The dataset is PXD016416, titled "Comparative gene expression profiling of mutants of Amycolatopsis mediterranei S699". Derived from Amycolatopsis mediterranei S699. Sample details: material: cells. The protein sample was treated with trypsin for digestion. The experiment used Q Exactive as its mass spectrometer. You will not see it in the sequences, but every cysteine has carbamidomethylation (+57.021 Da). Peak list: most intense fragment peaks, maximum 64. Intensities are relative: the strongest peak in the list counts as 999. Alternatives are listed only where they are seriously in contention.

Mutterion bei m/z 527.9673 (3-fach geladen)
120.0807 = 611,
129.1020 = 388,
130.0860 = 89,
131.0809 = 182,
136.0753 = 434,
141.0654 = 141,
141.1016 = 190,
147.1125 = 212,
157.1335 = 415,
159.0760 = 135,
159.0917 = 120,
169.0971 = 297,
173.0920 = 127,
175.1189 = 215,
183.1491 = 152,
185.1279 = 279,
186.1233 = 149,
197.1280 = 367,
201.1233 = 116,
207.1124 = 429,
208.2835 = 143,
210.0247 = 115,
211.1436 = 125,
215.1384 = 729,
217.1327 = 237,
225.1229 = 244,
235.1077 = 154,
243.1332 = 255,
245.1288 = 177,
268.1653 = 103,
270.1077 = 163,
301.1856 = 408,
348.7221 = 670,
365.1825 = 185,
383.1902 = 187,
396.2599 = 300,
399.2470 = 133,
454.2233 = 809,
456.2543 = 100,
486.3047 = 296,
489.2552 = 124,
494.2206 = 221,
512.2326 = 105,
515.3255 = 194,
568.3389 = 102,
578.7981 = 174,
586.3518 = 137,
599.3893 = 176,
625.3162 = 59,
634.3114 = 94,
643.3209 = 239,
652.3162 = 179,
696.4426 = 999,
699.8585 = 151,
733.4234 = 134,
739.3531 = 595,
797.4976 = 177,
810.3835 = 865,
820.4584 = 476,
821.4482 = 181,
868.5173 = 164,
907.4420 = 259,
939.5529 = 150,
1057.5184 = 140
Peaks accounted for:
147.1125	y1+
301.1856	y3+
486.3047	y5+
599.3893	y6+
696.4426	y7+
348.7221	y7++
797.4976	y8+
399.2470	y8++
868.5173	y9+
939.5529	y10+
243.1332	b2+
643.3209	b6+
129.1020	y1-H2O+
130.0860	y1-NH3+
186.1233	y2-H2O+
225.1229	b2-H2O+
383.1902	b4-H2O+
512.2326	b5-H2O+
625.3162	b6-H2O+
215.1384	a2+
268.1653	internal PLG
396.2599	internal PLGK
Proposed peptide: ELGTELAATPLGKPGK (prob. 99%)
Molecular formula: C70H120N18O23 | Calculated mass: 1580.8774 Da | Mass error: +1.7 ppm | Measured neutral mass: 1580.880 Da | Order not shown by the fragments: E1-L2, G3-L6, G12-K13, P14-G15